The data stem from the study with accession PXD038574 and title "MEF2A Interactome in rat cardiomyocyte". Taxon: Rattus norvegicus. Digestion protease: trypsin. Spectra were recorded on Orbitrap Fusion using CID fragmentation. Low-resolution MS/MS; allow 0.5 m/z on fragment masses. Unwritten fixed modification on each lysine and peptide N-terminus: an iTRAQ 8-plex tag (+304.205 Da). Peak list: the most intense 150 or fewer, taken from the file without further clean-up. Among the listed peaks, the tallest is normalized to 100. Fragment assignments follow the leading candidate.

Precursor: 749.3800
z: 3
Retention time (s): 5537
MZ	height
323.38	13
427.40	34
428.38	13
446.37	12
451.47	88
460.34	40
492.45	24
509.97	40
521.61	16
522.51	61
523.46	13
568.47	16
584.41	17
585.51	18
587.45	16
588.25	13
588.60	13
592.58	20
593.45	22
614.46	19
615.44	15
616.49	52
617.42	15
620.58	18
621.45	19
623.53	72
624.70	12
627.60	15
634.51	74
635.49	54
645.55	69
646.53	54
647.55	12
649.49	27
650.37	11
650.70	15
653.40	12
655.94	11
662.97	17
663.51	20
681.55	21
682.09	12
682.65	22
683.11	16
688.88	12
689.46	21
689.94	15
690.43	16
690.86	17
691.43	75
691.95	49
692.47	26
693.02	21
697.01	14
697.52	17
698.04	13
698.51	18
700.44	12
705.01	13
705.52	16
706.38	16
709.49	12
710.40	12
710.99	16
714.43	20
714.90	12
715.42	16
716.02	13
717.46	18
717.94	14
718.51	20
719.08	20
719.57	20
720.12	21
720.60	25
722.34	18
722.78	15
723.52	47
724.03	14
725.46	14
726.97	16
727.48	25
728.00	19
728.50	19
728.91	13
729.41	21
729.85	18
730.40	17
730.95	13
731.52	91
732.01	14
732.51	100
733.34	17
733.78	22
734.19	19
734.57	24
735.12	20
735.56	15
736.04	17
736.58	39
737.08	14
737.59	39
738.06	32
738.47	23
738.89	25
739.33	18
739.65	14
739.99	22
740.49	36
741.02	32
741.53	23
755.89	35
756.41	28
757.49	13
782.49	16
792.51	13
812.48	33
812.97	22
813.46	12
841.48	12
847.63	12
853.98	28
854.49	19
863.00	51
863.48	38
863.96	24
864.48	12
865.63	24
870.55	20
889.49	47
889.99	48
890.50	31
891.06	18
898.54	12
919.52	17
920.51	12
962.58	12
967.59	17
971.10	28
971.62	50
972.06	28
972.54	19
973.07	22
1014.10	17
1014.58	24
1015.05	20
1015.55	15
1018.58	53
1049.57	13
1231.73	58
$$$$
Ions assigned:
mz,ion
451.47,y(1)
522.51,y(2)
623.53,y(3)
736.58,y(4)
865.63,y(5)
1049.57,b(6)
691.43,b(9)++
755.89,b(10)++
812.48,b(11)++
863.00,b(12)++
898.54,b(13)++
634.51,a(3)
523.46,y(2) iso1
624.70,y(3) iso1
Possible peptides: {"LEDEEEM[Oxidation]NAELTAK": "90%"}
Calculated mass: 2245.1245 Da | Error: -2.8 ppm | Backbone bonds with an ion: 6 of 13 | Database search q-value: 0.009 | Residues the ladder does not order: L1-E6, M7-A9